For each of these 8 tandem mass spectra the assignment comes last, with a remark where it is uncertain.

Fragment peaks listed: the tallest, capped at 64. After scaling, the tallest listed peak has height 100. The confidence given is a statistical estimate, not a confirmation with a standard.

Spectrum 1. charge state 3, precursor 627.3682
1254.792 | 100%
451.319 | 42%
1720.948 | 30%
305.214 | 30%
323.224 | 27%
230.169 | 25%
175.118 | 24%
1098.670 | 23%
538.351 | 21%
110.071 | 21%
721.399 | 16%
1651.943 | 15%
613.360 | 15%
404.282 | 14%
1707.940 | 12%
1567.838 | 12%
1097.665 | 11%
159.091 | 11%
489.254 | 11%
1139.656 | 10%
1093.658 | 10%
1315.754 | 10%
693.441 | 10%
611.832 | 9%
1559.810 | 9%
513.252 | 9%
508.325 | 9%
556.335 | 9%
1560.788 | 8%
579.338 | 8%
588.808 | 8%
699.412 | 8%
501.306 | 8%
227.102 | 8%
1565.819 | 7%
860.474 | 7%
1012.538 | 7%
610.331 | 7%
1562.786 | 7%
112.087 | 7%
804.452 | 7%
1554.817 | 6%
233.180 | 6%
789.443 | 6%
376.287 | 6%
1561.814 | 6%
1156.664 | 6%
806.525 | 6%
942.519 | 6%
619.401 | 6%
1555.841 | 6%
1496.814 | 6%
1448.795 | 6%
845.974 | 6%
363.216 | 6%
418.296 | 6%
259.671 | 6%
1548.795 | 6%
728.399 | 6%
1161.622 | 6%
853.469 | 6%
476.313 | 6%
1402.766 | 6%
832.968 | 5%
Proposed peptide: [TMTpro]-GRPTPEITWSK[TMTpro] - very likely
Monoisotopic mass: 1879.0813 Da
Cleavages seen: 4 of 10
Protein match: Titin (Ttn, A2ASS6)
Assignments:
1254.792 | 100% unknown
451.319 | 42% y1+
1720.948 | 30% unknown
305.214 | 30% intact tag
323.224 | 27% unknown
230.169 | 25% unknown
175.118 | 24% unknown
1098.670 | 23% unknown
538.351 | 21% y2+
110.071 | 21% unknown
721.399 | 16% unknown
1651.943 | 15% unknown
613.360 | 15% unknown
404.282 | 14% unknown
1707.940 | 12% unknown
1567.838 | 12% unknown
1097.665 | 11% unknown
159.091 | 11% imm. W
489.254 | 11% unknown
1139.656 | 10% unknown
1093.658 | 10% unknown
1315.754 | 10% unknown
693.441 | 10% unknown
611.832 | 9% unknown
1559.810 | 9% unknown
513.252 | 9% unknown
508.325 | 9% unknown
556.335 | 9% unknown
1560.788 | 8% unknown
579.338 | 8% unknown
588.808 | 8% unknown
699.412 | 8% b4-NH3+
501.306 | 8% b2-NH3+
227.102 | 8% unknown
1565.819 | 7% unknown
860.474 | 7% unknown
1012.538 | 7% unknown
610.331 | 7% unknown
1562.786 | 7% unknown
112.087 | 7% imm. R-NH3
804.452 | 7% unknown
1554.817 | 6% unknown
233.180 | 6% unknown
789.443 | 6% unknown
376.287 | 6% unknown
1561.814 | 6% unknown
1156.664 | 6% b8+
806.525 | 6% unknown
942.519 | 6% unknown
619.401 | 6% unknown
1555.841 | 6% unknown
1496.814 | 6% unknown
1448.795 | 6% unknown
845.974 | 6% unknown
363.216 | 6% unknown
418.296 | 6% unknown
259.671 | 6% b2++
1548.795 | 6% unknown
728.399 | 6% unknown
1161.622 | 6% unknown
853.469 | 6% unknown
476.313 | 6% unknown
1402.766 | 6% unknown
832.968 | 5% unknown

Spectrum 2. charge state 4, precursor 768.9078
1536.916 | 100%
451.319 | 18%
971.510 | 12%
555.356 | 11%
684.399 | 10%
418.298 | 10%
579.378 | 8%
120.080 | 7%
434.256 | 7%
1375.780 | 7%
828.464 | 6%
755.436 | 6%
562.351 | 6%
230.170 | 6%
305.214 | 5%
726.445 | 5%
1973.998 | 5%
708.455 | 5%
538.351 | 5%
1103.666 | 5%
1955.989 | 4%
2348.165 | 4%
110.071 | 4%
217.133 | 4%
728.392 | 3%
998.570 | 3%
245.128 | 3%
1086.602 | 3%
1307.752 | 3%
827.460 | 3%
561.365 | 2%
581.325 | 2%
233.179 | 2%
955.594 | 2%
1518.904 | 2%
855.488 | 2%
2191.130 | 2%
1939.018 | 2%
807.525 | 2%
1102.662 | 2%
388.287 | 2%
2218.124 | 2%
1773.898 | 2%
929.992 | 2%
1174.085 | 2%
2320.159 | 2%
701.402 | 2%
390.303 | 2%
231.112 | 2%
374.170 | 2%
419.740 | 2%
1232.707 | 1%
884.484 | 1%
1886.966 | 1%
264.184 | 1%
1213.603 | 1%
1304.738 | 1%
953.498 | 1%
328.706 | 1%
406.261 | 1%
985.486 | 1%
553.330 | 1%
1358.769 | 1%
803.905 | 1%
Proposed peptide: no peptide assigned

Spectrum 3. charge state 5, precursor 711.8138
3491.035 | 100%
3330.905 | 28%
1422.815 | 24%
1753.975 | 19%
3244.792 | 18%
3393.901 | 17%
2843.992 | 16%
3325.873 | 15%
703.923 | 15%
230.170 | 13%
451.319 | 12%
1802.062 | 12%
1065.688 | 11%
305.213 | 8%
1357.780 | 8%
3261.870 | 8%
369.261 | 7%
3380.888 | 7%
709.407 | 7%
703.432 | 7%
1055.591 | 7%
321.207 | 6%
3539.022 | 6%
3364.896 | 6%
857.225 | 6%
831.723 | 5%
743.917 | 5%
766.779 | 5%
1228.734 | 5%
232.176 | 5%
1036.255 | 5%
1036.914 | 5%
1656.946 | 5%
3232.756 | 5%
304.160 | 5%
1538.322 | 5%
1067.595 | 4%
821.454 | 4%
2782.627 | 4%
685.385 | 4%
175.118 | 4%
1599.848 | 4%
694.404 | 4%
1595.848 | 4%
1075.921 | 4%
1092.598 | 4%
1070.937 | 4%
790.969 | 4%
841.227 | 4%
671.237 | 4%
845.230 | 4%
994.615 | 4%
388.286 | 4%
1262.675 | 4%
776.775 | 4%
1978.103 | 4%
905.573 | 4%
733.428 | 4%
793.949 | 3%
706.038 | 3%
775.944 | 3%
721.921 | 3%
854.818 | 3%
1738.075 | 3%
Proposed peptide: [TMTpro]-K[TMTpro]QEVM[Oxidation]EK[TMTpro]PAVEESK[TMTpro]EEK[TMTpro] - near certain
Monoisotopic mass: 3554.0344 Da
Cleavages seen: 11 of 16
Protein match: Voltage-dependent L-type calcium channel subunit alpha-1C (Cacna1c, Q01815)
Assignments:
3491.035 | 100% unknown
3330.905 | 28% unknown
1422.815 | 24% unknown
1753.975 | 19% y10+
3244.792 | 18% unknown
3393.901 | 17% unknown
2843.992 | 16% unknown
3325.873 | 15% unknown
703.923 | 15% unknown
230.170 | 13% unknown
451.319 | 12% y1+
1802.062 | 12% b7+
1065.688 | 11% unknown
305.213 | 8% intact tag
1357.780 | 8% y6+
3261.870 | 8% unknown
369.261 | 7% b1++
3380.888 | 7% unknown
709.407 | 7% y3+
703.432 | 7% unknown
1055.591 | 7% unknown
321.207 | 6% unknown
3539.022 | 6% unknown
3364.896 | 6% unknown
857.225 | 6% unknown
831.723 | 5% unknown
743.917 | 5% y7++
766.779 | 5% unknown
1228.734 | 5% y5+
232.176 | 5% unknown
1036.255 | 5% unknown
1036.914 | 5% unknown
1656.946 | 5% y9+
3232.756 | 5% unknown
304.160 | 5% unknown
1538.322 | 5% unknown
1067.595 | 4% unknown
821.454 | 4% y13+++
2782.627 | 4% b14-CH4SO+
685.385 | 4% b6++
175.118 | 4% unknown
1599.848 | 4% unknown
694.404 | 4% unknown
1595.848 | 4% unknown
1075.921 | 4% unknown
1092.598 | 4% unknown
1070.937 | 4% unknown
790.969 | 4% unknown
841.227 | 4% unknown
671.237 | 4% unknown
845.230 | 4% unknown
994.615 | 4% b3+
388.286 | 4% unknown
1262.675 | 4% unknown
776.775 | 4% unknown
1978.103 | 4% unknown
905.573 | 4% unknown
733.428 | 4% b11+++
793.949 | 3% unknown
706.038 | 3% unknown
775.944 | 3% unknown
721.921 | 3% unknown
854.818 | 3% unknown
1738.075 | 3% b7-CH4SO+

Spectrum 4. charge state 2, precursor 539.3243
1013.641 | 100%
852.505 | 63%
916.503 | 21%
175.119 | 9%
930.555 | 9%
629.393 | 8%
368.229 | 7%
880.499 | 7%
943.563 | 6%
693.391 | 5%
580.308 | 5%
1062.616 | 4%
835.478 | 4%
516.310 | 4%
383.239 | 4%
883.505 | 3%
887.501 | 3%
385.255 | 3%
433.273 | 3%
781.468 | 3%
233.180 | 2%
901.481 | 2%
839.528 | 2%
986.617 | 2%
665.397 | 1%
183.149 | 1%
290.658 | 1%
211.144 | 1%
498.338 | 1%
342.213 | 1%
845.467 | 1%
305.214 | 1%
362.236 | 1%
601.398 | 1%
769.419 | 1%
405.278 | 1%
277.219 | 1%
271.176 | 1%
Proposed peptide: [TMTpro]-GAM[Oxidation]LPLR - likely
Assignments:
1013.641 | 100% unknown
852.505 | 63% unknown
916.503 | 21% unknown
175.119 | 9% y1+
930.555 | 9% unknown
629.393 | 8% b4-CH4SO+
368.229 | 7% y3-NH3+
880.499 | 7% unknown
943.563 | 6% unknown
693.391 | 5% b4+
580.308 | 5% b3+
1062.616 | 4% unknown
835.478 | 4% unknown
516.310 | 4% b3-CH4SO+
383.239 | 4% unknown
883.505 | 3% unknown
887.501 | 3% unknown
385.255 | 3% y3+
433.273 | 3% b2+
781.468 | 3% unknown
233.180 | 2% unknown
901.481 | 2% unknown
839.528 | 2% b6-CH4SO+
986.617 | 2% unknown
665.397 | 1% a4+
183.149 | 1% unknown
290.658 | 1% unknown
211.144 | 1% unknown
498.338 | 1% y4+
342.213 | 1% unknown
845.467 | 1% unknown
305.214 | 1% intact tag
362.236 | 1% b1+
601.398 | 1% unknown
769.419 | 1% unknown
405.278 | 1% a2+
277.219 | 1% unknown
271.176 | 1% y2-NH3+

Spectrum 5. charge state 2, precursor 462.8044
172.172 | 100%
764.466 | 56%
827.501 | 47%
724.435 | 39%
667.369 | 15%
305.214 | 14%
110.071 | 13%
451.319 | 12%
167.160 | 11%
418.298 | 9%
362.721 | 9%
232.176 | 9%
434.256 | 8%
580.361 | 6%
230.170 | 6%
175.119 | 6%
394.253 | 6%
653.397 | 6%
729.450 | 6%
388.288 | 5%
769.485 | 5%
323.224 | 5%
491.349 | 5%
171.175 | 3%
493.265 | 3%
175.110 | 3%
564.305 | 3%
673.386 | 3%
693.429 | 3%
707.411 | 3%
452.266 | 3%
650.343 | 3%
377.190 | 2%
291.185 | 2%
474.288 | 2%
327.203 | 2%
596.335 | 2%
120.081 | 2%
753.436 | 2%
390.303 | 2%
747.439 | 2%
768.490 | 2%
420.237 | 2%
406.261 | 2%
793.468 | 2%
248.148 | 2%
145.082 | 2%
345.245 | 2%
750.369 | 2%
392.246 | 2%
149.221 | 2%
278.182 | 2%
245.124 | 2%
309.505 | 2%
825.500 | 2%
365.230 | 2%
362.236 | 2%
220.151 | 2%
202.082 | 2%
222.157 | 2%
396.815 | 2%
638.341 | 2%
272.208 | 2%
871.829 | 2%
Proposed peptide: not identified

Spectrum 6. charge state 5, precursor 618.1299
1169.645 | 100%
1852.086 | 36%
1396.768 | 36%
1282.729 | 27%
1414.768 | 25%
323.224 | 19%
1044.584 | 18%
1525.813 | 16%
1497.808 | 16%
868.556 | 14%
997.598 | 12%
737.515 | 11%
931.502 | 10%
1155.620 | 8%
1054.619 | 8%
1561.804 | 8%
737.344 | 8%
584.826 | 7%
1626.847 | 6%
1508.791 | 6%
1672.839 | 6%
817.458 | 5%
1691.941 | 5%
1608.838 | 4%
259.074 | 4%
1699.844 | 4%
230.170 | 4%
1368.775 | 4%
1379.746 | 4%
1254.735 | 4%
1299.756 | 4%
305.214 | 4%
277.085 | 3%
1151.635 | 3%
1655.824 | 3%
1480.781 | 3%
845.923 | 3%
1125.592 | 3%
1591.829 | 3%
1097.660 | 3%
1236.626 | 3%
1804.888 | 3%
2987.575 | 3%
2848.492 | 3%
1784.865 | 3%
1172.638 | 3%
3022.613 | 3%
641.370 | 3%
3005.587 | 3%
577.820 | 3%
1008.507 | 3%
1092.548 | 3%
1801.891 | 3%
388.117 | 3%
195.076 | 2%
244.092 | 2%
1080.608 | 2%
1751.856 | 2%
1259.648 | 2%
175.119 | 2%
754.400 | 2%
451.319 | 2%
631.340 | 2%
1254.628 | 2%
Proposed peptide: unassigned

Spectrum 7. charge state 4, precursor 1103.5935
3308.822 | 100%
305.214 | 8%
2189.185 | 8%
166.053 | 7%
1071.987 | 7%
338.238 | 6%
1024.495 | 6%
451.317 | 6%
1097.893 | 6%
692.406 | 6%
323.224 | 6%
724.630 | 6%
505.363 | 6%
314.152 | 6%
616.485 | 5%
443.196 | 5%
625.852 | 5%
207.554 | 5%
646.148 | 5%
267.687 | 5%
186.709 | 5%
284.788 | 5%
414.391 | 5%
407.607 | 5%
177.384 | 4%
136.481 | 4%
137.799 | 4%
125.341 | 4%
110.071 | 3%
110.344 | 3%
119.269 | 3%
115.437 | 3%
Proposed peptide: no peptide assigned

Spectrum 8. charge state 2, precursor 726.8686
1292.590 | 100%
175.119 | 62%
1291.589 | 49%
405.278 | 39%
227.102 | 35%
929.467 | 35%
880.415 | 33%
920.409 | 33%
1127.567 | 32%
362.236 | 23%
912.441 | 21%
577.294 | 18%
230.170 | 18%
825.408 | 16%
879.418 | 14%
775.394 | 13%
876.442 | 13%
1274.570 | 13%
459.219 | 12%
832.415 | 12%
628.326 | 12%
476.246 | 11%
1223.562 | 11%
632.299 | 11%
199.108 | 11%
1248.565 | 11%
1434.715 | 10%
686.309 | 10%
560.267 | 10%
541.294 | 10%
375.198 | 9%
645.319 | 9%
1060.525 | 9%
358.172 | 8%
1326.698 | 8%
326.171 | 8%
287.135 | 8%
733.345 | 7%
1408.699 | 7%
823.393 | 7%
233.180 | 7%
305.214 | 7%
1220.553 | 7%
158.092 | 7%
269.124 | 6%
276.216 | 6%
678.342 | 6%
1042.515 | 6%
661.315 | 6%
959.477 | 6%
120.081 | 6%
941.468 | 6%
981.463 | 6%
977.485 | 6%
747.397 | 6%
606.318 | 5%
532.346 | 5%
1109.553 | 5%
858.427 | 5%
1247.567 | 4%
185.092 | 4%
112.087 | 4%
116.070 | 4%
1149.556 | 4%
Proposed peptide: no confident match

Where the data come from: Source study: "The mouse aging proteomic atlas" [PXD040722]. The specimen is from Mus musculus. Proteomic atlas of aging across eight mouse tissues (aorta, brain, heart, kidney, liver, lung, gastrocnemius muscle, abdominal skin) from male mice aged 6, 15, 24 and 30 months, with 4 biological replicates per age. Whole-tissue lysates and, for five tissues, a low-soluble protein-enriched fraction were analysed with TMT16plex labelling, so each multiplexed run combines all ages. Protein digestion was performed with trypsin. Instrument used: Orbitrap Fusion Lumos.